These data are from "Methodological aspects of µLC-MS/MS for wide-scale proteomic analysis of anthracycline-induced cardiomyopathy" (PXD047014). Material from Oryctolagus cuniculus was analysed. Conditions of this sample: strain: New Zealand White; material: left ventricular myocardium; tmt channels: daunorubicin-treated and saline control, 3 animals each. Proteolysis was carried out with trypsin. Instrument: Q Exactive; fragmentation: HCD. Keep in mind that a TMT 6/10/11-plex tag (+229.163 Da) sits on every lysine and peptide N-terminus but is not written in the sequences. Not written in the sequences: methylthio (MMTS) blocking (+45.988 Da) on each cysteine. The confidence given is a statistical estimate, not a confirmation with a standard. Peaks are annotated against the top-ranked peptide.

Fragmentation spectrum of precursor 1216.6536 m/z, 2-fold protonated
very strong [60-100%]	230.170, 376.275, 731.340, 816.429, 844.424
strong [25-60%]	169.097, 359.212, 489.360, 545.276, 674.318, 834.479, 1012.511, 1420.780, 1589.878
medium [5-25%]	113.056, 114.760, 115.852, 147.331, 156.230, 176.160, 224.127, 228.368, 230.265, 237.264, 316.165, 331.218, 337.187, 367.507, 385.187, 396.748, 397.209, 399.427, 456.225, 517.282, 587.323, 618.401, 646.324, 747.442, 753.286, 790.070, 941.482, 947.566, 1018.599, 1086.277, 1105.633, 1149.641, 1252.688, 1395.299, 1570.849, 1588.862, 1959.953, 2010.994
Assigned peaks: 731.340: b5, 844.424: b6, 230.170: intact tag, 816.429: a6, 376.275: y1, 1012.511: b8, 834.479: y5, 1589.878: y13 iso1, 359.212: b1, 674.318: b4, 1420.780: y11, 169.097: PA internal, 545.276: b3, 489.360: y2, 646.324: a4, 1588.862: y13, 618.401: y3, 941.482: b7, 517.282: a3, 747.442: y4, 316.165: PAF internal, 1252.688: y9, 331.218: a1, 1105.633: y8, 337.187: PAPA internal, 947.566: y6, 1570.849: y13-H2O, 1018.599: y7, 397.209: EGLP internal
Top candidate: EGEEGLPAPAFSALSEEIK
Certainty: 99%
Mods: only the fixed ones | Formula: C103[13C]8H176N22[15N]2O36 | Mass error: +1.6 ppm | Intensity explained: 82% | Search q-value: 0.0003 | Protein match: Cardiomyopathy associated 5 (CMYA5, A0A5F9D171) | Measured neutral mass: 2431.293 Da | Stretches of unproven order: G2-E3, P9-A10